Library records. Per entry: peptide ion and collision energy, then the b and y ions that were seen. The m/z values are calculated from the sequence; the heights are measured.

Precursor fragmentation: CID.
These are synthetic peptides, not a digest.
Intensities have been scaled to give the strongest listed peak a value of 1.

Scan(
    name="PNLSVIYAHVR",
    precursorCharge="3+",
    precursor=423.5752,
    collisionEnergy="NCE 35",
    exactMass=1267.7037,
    ions=[
    (529.311, 1.000, "y9^2"),
    (645.347, 0.726, "y5"),
    (586.333, 0.722, "y10^2"),
    (323.177, 0.636, "y5^2"),
    (482.283, 0.517, "y4"),
    (411.246, 0.466, "y3"),
    (472.769, 0.431, "y8^2"),
    (624.372, 0.376, "b6"),
    (379.719, 0.354, "y6^2"),
    (212.103, 0.289, "b2"),
    (511.287, 0.282, "b5"),
    (325.187, 0.191, "b3"),
    (412.219, 0.186, "b4"),
    (274.187, 0.151, "y2"),
    (758.431, 0.143, "y6"),
    (241.645, 0.140, "y4^2"),
    (206.127, 0.123, "y3^2"),
    (498.269, 0.122, "b9^2"),
    (429.253, 0.089, "y7^2"),
    (787.435, 0.067, "b7"),
    (175.119, 0.049, "y1"),
    (547.803, 0.049, "b10^2"),
    (944.531, 0.037, "y8"),
    (858.472, 0.033, "b8"),
    (857.499, 0.022, "y7"),
    (995.531, 0.001, "b9")
]
)

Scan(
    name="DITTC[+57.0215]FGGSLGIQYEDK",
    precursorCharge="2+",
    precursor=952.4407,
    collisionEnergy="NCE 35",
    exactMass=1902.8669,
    ions=[
    (852.356, 1.000, "b8"),
    (852.410, 1.000, "y7"),
    (1166.569, 0.735, "y11"),
    (682.304, 0.537, "y5"),
    (838.385, 0.454, "y15^2"),
    (1313.637, 0.425, "y12"),
    (1052.472, 0.404, "b10"),
    (1052.526, 0.404, "y9"),
    (1109.493, 0.356, "b11"),
    (1109.547, 0.356, "y10"),
    (554.246, 0.335, "y4"),
    (1222.577, 0.321, "b12"),
    (965.494, 0.294, "y8"),
    (787.861, 0.252, "y14^2"),
    (795.334, 0.203, "b7"),
    (795.388, 0.203, "y6"),
    (1473.668, 0.201, "y13"),
    (1350.636, 0.189, "b13"),
    (738.313, 0.147, "b6"),
    (1513.699, 0.108, "b14"),
    (939.388, 0.098, "b9"),
    (555.277, 0.093, "y10^2"),
    (1642.742, 0.093, "b15"),
    (1574.716, 0.071, "y14"),
    (391.182, 0.070, "y3"),
    (1757.769, 0.056, "b16"),
    (737.338, 0.046, "y13^2"),
    (591.244, 0.043, "b5"),
    (894.927, 0.038, "y16^2"),
    (1675.763, 0.023, "y15"),
    (330.166, 0.022, "b3"),
    (431.214, 0.020, "b4"),
    (657.322, 0.014, "y12^2"),
    (483.251, 0.013, "y8^2"),
    (526.767, 0.009, "y9^2"),
    (583.788, 0.005, "y11^2")
]
)

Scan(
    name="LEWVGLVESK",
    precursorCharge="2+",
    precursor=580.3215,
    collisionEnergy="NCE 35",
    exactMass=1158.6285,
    ions=[
    (917.509, 1.000, "y8"),
    (459.258, 0.686, "y8^2"),
    (243.134, 0.387, "b2"),
    (1013.530, 0.092, "b9"),
    (731.430, 0.087, "y7"),
    (234.145, 0.051, "y2"),
    (462.256, 0.041, "y4"),
    (698.387, 0.041, "b6"),
    (429.213, 0.032, "b3"),
    (632.361, 0.029, "y6"),
    (366.219, 0.022, "y7^2"),
    (528.282, 0.022, "b4"),
    (288.174, 0.019, "y5^2"),
    (1046.552, 0.014, "y9"),
    (363.187, 0.009, "y3"),
    (797.456, 0.007, "b7"),
    (585.303, 0.005, "b5")
]
)

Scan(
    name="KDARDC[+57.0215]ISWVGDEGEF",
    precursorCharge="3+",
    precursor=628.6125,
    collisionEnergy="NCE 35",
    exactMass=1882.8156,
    ions=[
    (859.876, 1.000, "b15^2"),
    (616.298, 0.107, "b10^2"),
    (766.844, 0.093, "b13^2"),
    (795.354, 0.083, "b14^2"),
    (820.854, 0.061, "y14^2"),
    (878.368, 0.043, "y15^2"),
    (566.764, 0.033, "b9^2"),
    (702.322, 0.027, "b12^2"),
    (653.241, 0.024, "y6"),
    (430.208, 0.021, "b7^2"),
    (473.724, 0.014, "b8^2"),
    (752.310, 0.012, "y7"),
    (644.809, 0.011, "b11^2"),
    (596.220, 0.009, "y5"),
    (481.193, 0.009, "y4"),
    (586.294, 0.006, "b5"),
    (352.150, 0.005, "y3"),
    (938.389, 0.005, "y8"),
    (1025.421, 0.005, "y9"),
    (295.129, 0.004, "y2"),
    (471.267, 0.004, "b4"),
    (244.129, 0.002, "b2"),
    (746.325, 0.002, "b6"),
    (785.336, 0.001, "y13^2"),
    (236.137, 0.001, "b4^2"),
    (315.166, 0.001, "b3"),
    (946.441, 0.001, "b8"),
    (1132.520, 0.001, "b9"),
    (1403.637, 0.001, "b12"),
    (1413.563, 0.001, "y12"),
    (1138.505, 0.001, "y10")
]
)

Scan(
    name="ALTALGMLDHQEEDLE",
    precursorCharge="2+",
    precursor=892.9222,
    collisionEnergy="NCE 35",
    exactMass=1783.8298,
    ions=[
    (762.854, 1.000, "b14^2"),
    (819.396, 0.358, "b15^2"),
    (1524.700, 0.090, "b14"),
    (1409.673, 0.079, "b13"),
    (1280.630, 0.075, "b12"),
    (640.819, 0.070, "b12^2"),
    (705.340, 0.055, "b13^2"),
    (1315.547, 0.043, "y11"),
    (1014.401, 0.032, "y8"),
    (771.443, 0.028, "b8"),
    (1151.588, 0.028, "b11"),
    (470.297, 0.023, "b5"),
    (658.277, 0.022, "y11^2"),
    (658.359, 0.022, "b7"),
    (1127.485, 0.021, "y9"),
    (1023.529, 0.014, "b10"),
    (1258.526, 0.013, "y10"),
    (505.214, 0.013, "y4"),
    (376.171, 0.011, "y3"),
    (800.862, 0.011, "y14^2"),
    (899.374, 0.010, "y7"),
    (857.404, 0.010, "y15^2"),
    (634.257, 0.008, "y5"),
    (527.319, 0.008, "b6"),
    (357.213, 0.007, "b4"),
    (1428.631, 0.006, "y12"),
    (261.145, 0.006, "y2"),
    (714.819, 0.005, "y12^2"),
    (1637.784, 0.005, "b15"),
    (512.268, 0.005, "b10^2"),
    (750.338, 0.004, "y13^2"),
    (576.298, 0.004, "b11^2"),
    (629.766, 0.003, "y10^2"),
    (286.176, 0.003, "b3"),
    (1499.668, 0.003, "y13"),
    (564.246, 0.002, "y9^2"),
    (1600.716, 0.001, "y14")
]
)

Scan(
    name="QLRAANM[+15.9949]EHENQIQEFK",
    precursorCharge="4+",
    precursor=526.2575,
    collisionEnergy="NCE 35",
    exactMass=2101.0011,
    ions=[
    (517.916, 1.000, "b13^3"),
    (719.828, 0.565, "b12^2"),
    (551.282, 0.543, "y4"),
    (294.181, 0.248, "y2"),
    (480.221, 0.204, "b12^3"),
    (664.366, 0.171, "y5"),
    (655.799, 0.128, "b11^2"),
    (534.256, 0.122, "b9^2"),
    (437.535, 0.092, "b11^3"),
    (776.370, 0.074, "b13^2"),
    (620.960, 0.068, "y15^3"),
    (423.224, 0.065, "y3"),
    (603.616, 0.050, "b15^3"),
    (658.655, 0.044, "y16^3"),
    (276.145, 0.038, "y4^2"),
    (906.468, 0.035, "y7"),
    (792.425, 0.031, "y6"),
    (651.310, 0.025, "y10^2"),
    (904.921, 0.023, "b15^2"),
    (332.687, 0.023, "y5^2"),
    (724.827, 0.022, "y11^2"),
    (781.849, 0.021, "y12^2"),
    (453.738, 0.019, "y7^2"),
    (586.788, 0.016, "y9^2"),
    (652.639, 0.015, "b16^3"),
    (840.400, 0.014, "b14^2"),
    (545.247, 0.014, "y13^3"),
    (242.150, 0.010, "b2"),
    (560.602, 0.009, "b14^3"),
    (396.716, 0.009, "y6^2"),
    (483.554, 0.009, "y11^3"),
    (540.325, 0.007, "b5"),
    (327.688, 0.006, "b6^2"),
    (399.521, 0.006, "b10^3"),
    (817.367, 0.005, "y13^2"),
    (270.666, 0.005, "b5^2"),
    (401.205, 0.004, "b7^2"),
    (398.251, 0.004, "b3"),
    (212.116, 0.004, "y3^2"),
    (1035.510, 0.004, "y8"),
    (654.368, 0.004, "b6"),
    (801.404, 0.003, "b7"),
    (852.886, 0.003, "y14^2"),
    (356.507, 0.003, "b9^3"),
    (568.926, 0.003, "y14^3"),
    (521.568, 0.002, "y12^3"),
    (391.528, 0.001, "y9^3"),
    (199.629, 0.001, "b3^2"),
    (235.148, 0.001, "b4^2"),
    (930.446, 0.001, "b8"),
    (1067.505, 0.001, "b9"),
    (147.113, 0.001, "y1"),
    (1196.548, 0.001, "b10")
]
)

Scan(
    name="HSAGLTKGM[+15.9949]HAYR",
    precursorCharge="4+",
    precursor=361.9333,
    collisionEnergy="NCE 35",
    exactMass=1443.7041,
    ions=[
    (346.171, 1.000, "b10^3"),
    (353.157, 0.252, "b4"),
    (409.219, 0.110, "y3"),
    (338.182, 0.081, "y2"),
    (439.719, 0.074, "y7^2"),
    (490.243, 0.071, "y8^2"),
    (436.556, 0.046, "y12^3"),
    (375.671, 0.045, "y6^2"),
    (327.164, 0.043, "y8^3"),
    (407.545, 0.037, "y11^3"),
    (284.148, 0.033, "b6^2"),
    (518.753, 0.031, "b10^2"),
    (466.241, 0.029, "b5"),
    (575.295, 0.018, "y10^2"),
    (273.643, 0.017, "y4^2"),
    (450.224, 0.012, "b9^2"),
    (383.866, 0.011, "y10^3"),
    (567.289, 0.010, "b6"),
    (348.195, 0.010, "b7^2"),
    (293.482, 0.010, "y7^3"),
    (225.098, 0.008, "b2"),
    (175.119, 0.008, "y1"),
    (347.160, 0.007, "y5^2"),
    (424.205, 0.006, "b12^3"),
    (205.113, 0.006, "y3^2"),
    (546.278, 0.006, "y4"),
    (546.785, 0.005, "y9^2"),
    (750.335, 0.004, "y6"),
    (376.706, 0.003, "b8^2"),
    (300.485, 0.003, "b9^3"),
    (610.814, 0.003, "y11^2"),
    (231.776, 0.002, "y5^3"),
    (296.135, 0.002, "b3"),
    (251.473, 0.002, "b8^3"),
    (233.624, 0.001, "b5^2"),
    (899.440, 0.001, "b9"),
    (554.272, 0.001, "b11^2"),
    (113.053, 0.001, "b2^2"),
    (364.859, 0.001, "y9^3"),
    (635.803, 0.001, "b12^2"),
    (695.383, 0.001, "b7"),
    (693.314, 0.001, "y5"),
    (654.330, 0.001, "y12^2"),
    (752.405, 0.001, "b8"),
    (177.082, 0.001, "b4^2")
]
)

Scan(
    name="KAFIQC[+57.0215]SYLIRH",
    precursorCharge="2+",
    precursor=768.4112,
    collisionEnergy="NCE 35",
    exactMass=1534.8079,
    ions=[
    (690.876, 1.000, "b11^2"),
    (1076.531, 0.684, "y8"),
    (948.472, 0.558, "y7"),
    (704.364, 0.486, "y11^2"),
    (668.845, 0.372, "y10^2"),
    (1189.615, 0.286, "y9"),
    (1224.645, 0.275, "b10"),
    (788.441, 0.234, "y6"),
    (312.178, 0.222, "y2"),
    (538.346, 0.196, "y4"),
    (538.769, 0.196, "y8^2"),
    (1380.746, 0.182, "b11"),
    (701.409, 0.180, "y5"),
    (460.292, 0.141, "b4"),
    (1111.560, 0.135, "b9"),
    (425.262, 0.117, "y3"),
    (1336.683, 0.113, "y10"),
    (998.476, 0.080, "b8"),
    (1407.720, 0.079, "y11"),
    (748.381, 0.071, "b6"),
    (588.350, 0.063, "b5"),
    (595.311, 0.063, "y9^2"),
    (347.208, 0.042, "b3"),
    (835.413, 0.037, "b7"),
    (556.284, 0.012, "b9^2"),
    (612.826, 0.008, "b10^2"),
    (474.740, 0.007, "y7^2"),
    (394.724, 0.004, "y6^2"),
    (418.210, 0.001, "b7^2")
]
)

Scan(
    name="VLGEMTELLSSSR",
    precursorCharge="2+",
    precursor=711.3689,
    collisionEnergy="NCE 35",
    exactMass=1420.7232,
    ions=[
    (436.215, 1.000, "y4"),
    (1209.578, 0.659, "y11"),
    (986.523, 0.625, "b9"),
    (892.473, 0.567, "y8"),
    (549.299, 0.484, "y5"),
    (1023.514, 0.475, "y9"),
    (662.383, 0.418, "y6"),
    (791.426, 0.282, "y7"),
    (873.439, 0.277, "b8"),
    (349.183, 0.269, "y3"),
    (760.355, 0.174, "b7"),
    (1073.555, 0.149, "b10"),
    (530.264, 0.141, "b5"),
    (399.224, 0.119, "b4"),
    (661.835, 0.106, "y12^2"),
    (605.293, 0.083, "y11^2"),
    (631.312, 0.061, "b6"),
    (213.160, 0.061, "b2"),
    (1152.557, 0.057, "y10"),
    (262.151, 0.052, "y2"),
    (512.261, 0.043, "y9^2"),
    (1160.587, 0.030, "b11"),
    (270.181, 0.028, "b3"),
    (1247.619, 0.009, "b12"),
    (576.782, 0.008, "y10^2"),
    (1322.662, 0.006, "y12")
]
)

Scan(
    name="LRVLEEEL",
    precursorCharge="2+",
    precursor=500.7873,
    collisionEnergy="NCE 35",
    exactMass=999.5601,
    ions=[
    (369.261, 1.000, "b3"),
    (482.345, 0.578, "b4"),
    (435.240, 0.567, "b7^2"),
    (444.245, 0.548, "y7^2"),
    (869.473, 0.310, "b7"),
    (270.192, 0.141, "b2"),
    (740.430, 0.141, "b6"),
    (611.388, 0.133, "b5"),
    (519.230, 0.059, "y4"),
    (731.382, 0.054, "y6"),
    (390.187, 0.050, "y3"),
    (261.145, 0.046, "y2"),
    (632.314, 0.010, "y5"),
    (887.483, 0.008, "y7"),
    (306.197, 0.008, "b5^2")
]
)

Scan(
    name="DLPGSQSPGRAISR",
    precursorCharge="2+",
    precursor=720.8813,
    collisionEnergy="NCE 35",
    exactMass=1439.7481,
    ions=[
    (663.368, 1.000, "y13^2"),
    (606.826, 0.110, "y12^2"),
    (598.283, 0.068, "b6"),
    (558.299, 0.012, "y11^2"),
    (1266.644, 0.012, "b13"),
    (446.272, 0.010, "y4"),
    (633.826, 0.008, "b13^2"),
    (529.789, 0.006, "y10^2"),
    (756.448, 0.005, "y7"),
    (995.490, 0.005, "b10"),
    (1179.612, 0.005, "b12"),
    (486.273, 0.004, "y9^2"),
    (843.480, 0.004, "y8"),
    (685.315, 0.004, "b7"),
    (422.243, 0.003, "y8^2"),
    (262.151, 0.003, "y2"),
    (590.309, 0.002, "b12^2"),
    (1115.592, 0.002, "y11"),
    (1212.644, 0.002, "y12"),
    (375.235, 0.002, "y3"),
    (1066.528, 0.002, "b11"),
    (659.395, 0.002, "y6"),
    (602.373, 0.001, "y5"),
    (229.118, 0.001, "b2"),
    (470.225, 0.001, "b5"),
    (839.389, 0.001, "b9"),
    (1058.570, 0.001, "y10"),
    (971.538, 0.001, "y9"),
    (383.193, 0.001, "b4"),
    (326.171, 0.001, "b3"),
    (498.249, 0.001, "b10^2"),
    (782.368, 0.001, "b8")
]
)

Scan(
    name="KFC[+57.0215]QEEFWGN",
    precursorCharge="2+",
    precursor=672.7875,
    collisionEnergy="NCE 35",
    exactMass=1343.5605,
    ions=[
    (969.413, 1.000, "b7"),
    (1155.493, 0.896, "b8"),
    (822.345, 0.503, "b6"),
    (578.250, 0.442, "b8^2"),
    (606.761, 0.380, "b9^2"),
    (376.162, 0.354, "y3"),
    (523.230, 0.284, "y4"),
    (1212.514, 0.275, "b9"),
    (564.260, 0.222, "b4"),
    (693.302, 0.189, "b5"),
    (652.273, 0.125, "y5"),
    (781.315, 0.097, "y6"),
    (436.201, 0.087, "b3"),
    (909.374, 0.077, "y7"),
    (1069.404, 0.056, "y8"),
    (276.171, 0.033, "b2"),
    (190.082, 0.024, "y2"),
    (485.210, 0.022, "b7^2"),
    (1216.473, 0.003, "y9"),
    (347.155, 0.002, "b5^2")
]
)

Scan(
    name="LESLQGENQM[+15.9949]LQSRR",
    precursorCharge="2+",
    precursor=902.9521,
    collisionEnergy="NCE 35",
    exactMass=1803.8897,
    ions=[
    (871.416, 1.000, "b8"),
    (781.889, 0.039, "y13^2"),
    (757.373, 0.008, "b7"),
    (524.769, 0.006, "y8^2"),
    (738.373, 0.005, "y12^2"),
    (1048.532, 0.004, "y8"),
    (330.166, 0.003, "b3"),
    (571.309, 0.003, "b5"),
    (846.410, 0.003, "y14^2"),
    (659.395, 0.003, "y5"),
    (628.330, 0.003, "b6"),
    (1630.785, 0.002, "b14"),
    (589.291, 0.002, "y9^2"),
    (681.831, 0.002, "y11^2"),
    (546.311, 0.001, "y4"),
    (418.252, 0.001, "y3"),
    (331.220, 0.001, "y2"),
    (1234.596, 0.001, "y10"),
    (467.748, 0.001, "y7^2"),
    (1146.510, 0.001, "b10"),
    (1177.574, 0.001, "y9"),
    (806.430, 0.001, "y6"),
    (815.896, 0.001, "b14^2"),
    (1362.654, 0.001, "y11")
]
)